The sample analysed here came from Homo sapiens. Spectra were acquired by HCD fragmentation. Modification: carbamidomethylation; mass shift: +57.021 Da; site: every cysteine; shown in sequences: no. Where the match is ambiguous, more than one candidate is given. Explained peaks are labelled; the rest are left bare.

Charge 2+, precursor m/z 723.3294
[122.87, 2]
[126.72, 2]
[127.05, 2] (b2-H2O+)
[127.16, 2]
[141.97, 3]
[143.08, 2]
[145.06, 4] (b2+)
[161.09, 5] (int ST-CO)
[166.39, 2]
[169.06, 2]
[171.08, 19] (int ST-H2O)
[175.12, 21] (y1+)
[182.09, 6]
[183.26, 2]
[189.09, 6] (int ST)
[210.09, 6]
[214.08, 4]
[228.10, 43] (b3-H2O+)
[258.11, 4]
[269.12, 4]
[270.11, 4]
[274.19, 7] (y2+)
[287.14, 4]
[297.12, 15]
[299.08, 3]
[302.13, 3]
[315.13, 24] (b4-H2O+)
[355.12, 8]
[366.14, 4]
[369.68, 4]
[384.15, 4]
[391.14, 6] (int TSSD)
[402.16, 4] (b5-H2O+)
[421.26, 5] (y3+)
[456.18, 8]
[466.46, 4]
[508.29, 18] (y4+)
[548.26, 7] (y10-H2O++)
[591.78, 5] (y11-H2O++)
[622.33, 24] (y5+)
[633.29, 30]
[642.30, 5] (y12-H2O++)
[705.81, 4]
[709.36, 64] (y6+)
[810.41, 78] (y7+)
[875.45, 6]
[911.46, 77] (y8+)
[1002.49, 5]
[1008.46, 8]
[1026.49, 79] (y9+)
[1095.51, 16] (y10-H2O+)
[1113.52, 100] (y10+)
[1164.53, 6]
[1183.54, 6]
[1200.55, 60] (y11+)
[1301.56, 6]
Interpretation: GSTSSDTTSNSFVR
Reliability: very high
Runners-up: nothing close
Precursor mass error: +0.9 ppm
Neutral mass: 1444.644 Da